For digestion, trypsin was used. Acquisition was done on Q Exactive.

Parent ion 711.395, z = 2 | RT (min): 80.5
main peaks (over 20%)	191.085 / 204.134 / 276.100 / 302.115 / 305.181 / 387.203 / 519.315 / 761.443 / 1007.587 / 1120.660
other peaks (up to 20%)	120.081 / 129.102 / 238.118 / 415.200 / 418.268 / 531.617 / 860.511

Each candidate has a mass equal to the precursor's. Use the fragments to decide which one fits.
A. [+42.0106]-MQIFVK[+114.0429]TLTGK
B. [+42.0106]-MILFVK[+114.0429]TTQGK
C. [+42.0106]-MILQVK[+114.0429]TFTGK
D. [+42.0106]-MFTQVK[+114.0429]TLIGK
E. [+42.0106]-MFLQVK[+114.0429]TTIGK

A = [+42.0106]-MQIFVK[+114.0429]TLTGK. b and y ions that find a matching peak: 10 for A, 1 for B, 2 for C, 1 for D and 5 for E.

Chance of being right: 0.99
Ion assignments: 120.081 imm F, 129.102 y1-H2O, 204.134 y2, 302.115 b2, 305.181 y3, 387.203 a3, 415.200 b3, 418.268 y4, 519.315 y5, 761.443 y6, 860.511 y7, 1007.587 y8, 1120.660 y9